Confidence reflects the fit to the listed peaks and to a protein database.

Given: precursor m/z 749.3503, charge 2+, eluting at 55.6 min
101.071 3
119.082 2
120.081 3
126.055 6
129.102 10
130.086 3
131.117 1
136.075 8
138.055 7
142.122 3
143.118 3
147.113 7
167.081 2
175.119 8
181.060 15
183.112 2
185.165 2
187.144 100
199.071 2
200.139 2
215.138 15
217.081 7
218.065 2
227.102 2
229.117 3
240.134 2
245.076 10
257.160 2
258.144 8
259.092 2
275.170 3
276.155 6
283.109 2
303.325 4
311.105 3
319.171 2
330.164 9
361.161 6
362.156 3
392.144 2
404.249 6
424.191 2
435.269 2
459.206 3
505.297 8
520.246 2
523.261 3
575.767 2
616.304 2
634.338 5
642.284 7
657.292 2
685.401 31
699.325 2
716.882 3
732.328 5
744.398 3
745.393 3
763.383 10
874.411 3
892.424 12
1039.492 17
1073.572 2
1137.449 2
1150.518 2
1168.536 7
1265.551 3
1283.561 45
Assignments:
- y1, 147.113
- y2, 276.155
- y3, 404.249
- y4, 505.297
- y5, 634.338
- y6, 763.383
- y7, 892.424
- y8, 1039.492
- y8^2, 520.246
- y9, 1168.536
- y10, 1283.561
- y10^2, 642.284
- b2, 215.138
- b3, 330.164
- b4, 459.206
- y1-18, 129.102
- y1-17, 130.086
- y2-18, 258.144
- y7-18, 874.411
- y9-18, 1150.518
- y9-18^2, 575.767
- y10-18, 1265.551
- a2, 187.144
- int(DE-28), 217.081
- int(ID), 229.117
- int(DE), 245.076
- int(EE), 259.092
- int(DEF), 392.144
- Imm-F, 120.081
Putative IDs:
  TIDEFEEETKEK 99%
Formula: C64H100N14O27; Error: -1.5 ppm; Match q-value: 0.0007; Neutral mass: 1496.686 Da; Order taken from the database: T1-I2

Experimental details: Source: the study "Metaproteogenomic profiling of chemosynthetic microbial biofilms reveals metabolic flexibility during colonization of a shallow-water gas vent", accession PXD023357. Experimental condition: organism: microbial mat metagenome (Epsilon- and Gammaproteobacteria); material: filamentous microbial biofilm; setting: shallow-water marine gas vent, about 3 m depth; extract: total protein, Laemmli buffer and urea, in-gel trypsin digest; method: label-free nanoLC-MS/MS, C18, Q Exactive HF, data-dependent acquisition. Peptides were produced with trypsin as the protease.